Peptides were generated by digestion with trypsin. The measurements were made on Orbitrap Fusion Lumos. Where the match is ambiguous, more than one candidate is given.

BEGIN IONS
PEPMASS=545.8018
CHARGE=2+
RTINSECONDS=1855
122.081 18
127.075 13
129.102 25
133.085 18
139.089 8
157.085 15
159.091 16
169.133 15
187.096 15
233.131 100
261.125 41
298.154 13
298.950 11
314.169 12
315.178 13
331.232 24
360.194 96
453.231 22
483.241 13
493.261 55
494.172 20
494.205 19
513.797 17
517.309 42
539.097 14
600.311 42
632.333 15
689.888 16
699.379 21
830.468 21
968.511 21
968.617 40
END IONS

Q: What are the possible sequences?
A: M[Oxidation]LVVDWKAI
Conf.: high, 99%
Other possibilities: none

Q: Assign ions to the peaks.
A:
a2: 233.131
b3: 360.194
y4: 517.309
b2: 261.125
y3: 331.232
y7: 830.468
precursor-CH4SO^2+: 513.797
imm. W: 159.091
y5: 632.333
internal WK: 315.178
internal VVD: 314.169

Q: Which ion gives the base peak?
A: That peak, m/z 233.131, is a2: the first 2 residues (ML), charge 1+, minus CO.

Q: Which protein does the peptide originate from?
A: Vacuolar ATP synthase subunit H (SS50377_14227, V6LXY0), residues 395 to 403.

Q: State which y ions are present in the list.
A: y3, y4, y5 and y7.